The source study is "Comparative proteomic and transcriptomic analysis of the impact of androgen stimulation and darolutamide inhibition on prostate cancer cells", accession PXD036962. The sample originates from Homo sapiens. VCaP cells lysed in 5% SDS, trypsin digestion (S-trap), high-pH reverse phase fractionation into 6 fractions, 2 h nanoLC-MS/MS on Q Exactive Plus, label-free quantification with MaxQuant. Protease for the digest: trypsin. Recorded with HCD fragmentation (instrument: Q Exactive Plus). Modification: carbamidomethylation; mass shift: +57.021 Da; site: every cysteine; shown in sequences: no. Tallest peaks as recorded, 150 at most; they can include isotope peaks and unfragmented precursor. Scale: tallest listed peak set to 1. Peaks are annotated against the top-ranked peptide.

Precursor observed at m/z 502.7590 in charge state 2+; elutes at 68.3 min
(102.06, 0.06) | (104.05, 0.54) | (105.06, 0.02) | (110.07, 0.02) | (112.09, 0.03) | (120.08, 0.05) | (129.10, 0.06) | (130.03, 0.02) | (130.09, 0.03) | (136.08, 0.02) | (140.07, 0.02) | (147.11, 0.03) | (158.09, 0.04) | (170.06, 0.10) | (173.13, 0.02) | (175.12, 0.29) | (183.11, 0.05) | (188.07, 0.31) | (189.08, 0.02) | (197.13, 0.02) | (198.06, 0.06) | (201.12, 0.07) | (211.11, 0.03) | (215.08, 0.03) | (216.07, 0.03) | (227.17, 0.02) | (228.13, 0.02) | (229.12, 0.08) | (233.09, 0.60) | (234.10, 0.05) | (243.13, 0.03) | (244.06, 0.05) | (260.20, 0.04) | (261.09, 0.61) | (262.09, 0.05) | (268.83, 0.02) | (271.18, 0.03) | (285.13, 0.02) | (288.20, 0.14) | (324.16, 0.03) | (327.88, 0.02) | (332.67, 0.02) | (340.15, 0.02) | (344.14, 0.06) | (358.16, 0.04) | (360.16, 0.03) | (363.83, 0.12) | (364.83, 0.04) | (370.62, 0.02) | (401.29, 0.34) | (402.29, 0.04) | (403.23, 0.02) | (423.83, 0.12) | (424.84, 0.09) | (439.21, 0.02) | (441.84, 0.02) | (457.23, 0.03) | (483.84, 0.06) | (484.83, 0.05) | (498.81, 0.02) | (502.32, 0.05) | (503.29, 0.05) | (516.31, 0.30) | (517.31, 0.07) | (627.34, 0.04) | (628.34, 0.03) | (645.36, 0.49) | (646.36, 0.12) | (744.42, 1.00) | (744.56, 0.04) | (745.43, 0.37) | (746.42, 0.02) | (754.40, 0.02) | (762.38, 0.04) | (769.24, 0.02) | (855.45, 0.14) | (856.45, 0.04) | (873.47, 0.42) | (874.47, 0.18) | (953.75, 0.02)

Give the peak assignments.
175.12 y1 +R | 288.20 y2 +L | 401.29 y3 +L | 516.31 y4 +D | 645.36 y5 +E | 744.42 y6 +V | 873.47 y7 +E | 261.09 b2 +ME | 360.16 b3 +V | 158.09 y1-NH3 | 271.18 y2-NH3 | 627.34 y5-H2O | 855.45 y7-H2O | 233.09 a2 | 201.12 int EV-CO | 211.11 int EV-H2O | 227.17 int LL | 229.12 int EV | 340.15 int EVE-H2O | 344.14 int VED | 358.16 int EVE | 457.23 int VEDL | 102.06 immonium E | 104.05 immonium M | 112.09 immonium R-NH3 | 105.06 immonium M 13C | 234.10 a2 13C | 262.09 b2 13C | 402.29 y3 13C | 517.31 y4 13C | 646.36 y5 13C | 745.43 y6 13C | 856.45 y7-H2O 13C | 874.47 y7 13C

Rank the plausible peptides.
{"MEVEDLLR": "99%"}

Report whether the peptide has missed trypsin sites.
Missed cleavages: none.

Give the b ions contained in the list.
b2 and b3.

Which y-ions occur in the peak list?
y1, y2, y3, y4, y5, y6 and y7.